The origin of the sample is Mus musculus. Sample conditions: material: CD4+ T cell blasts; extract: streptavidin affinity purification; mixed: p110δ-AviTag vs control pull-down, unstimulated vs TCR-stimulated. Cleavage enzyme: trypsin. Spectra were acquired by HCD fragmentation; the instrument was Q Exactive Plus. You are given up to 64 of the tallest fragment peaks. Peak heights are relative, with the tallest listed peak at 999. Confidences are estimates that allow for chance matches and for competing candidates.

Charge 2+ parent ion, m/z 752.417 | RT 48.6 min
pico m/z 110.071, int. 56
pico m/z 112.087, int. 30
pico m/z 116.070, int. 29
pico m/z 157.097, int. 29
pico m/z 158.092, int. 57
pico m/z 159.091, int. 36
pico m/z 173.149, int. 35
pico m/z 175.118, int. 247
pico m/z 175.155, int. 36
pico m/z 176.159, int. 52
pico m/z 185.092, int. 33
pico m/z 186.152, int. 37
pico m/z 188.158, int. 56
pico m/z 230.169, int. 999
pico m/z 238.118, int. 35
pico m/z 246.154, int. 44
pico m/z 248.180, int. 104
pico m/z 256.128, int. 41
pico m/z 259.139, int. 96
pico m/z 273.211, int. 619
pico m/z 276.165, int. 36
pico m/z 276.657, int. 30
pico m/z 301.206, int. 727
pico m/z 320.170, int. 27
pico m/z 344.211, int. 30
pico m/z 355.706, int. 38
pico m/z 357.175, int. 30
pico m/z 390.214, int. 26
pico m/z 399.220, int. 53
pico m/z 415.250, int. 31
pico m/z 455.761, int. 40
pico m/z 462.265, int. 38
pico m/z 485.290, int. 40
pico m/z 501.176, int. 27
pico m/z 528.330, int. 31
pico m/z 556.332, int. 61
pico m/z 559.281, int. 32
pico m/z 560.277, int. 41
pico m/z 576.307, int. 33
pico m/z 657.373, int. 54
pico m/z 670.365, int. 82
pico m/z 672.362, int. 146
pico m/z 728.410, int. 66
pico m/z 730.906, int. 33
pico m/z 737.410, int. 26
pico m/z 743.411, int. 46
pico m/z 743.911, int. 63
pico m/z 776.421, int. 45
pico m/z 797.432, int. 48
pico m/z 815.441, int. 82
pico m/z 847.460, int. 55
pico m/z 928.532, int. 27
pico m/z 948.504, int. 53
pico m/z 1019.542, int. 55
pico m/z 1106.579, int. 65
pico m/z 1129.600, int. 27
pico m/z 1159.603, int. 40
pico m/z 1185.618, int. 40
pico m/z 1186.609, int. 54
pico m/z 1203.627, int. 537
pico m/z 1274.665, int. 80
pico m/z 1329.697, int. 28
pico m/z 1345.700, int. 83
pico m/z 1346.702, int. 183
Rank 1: [TMT6plex]-APSATASLNSVTR 99%
Modifications: a TMT 6/10/11-plex tag on the N-terminus; Protein match: DnaJ homolog subfamily C member 21 (Dnajc21, E9Q8D0); Residues whose order the peaks leave open: none
Fragment annotation: y1 (175.118); y2 (276.165); y4 (462.265); y5 (576.307); y7 (776.421); y8 (847.460); y9 (948.504); y10 (1019.542); y11 (1106.579); y12 (1203.627); b1 (301.206); b3 (485.290); b4 (556.332); b5 (657.373); b6 (728.410); b7 (815.441); b8 (928.532); b10 (1129.600); y1-NH3 (158.092); y2-NH3 (259.139); y5-NH3 (559.281); y6-NH3 (672.362); y12-H2O (1185.618); y12-NH3 (1186.609); b7-H2O (797.432); a1 (273.211); a4 (528.330); precursor-H2O 2+ (743.411); int PS-CO (157.097); int PS (185.092); int PSA-H2O (238.118); int PSA (256.128); int PSAT (357.175); immonium R-NH3 (112.087); whole tag (230.169); precursor-H2O 2+ 13C (743.911)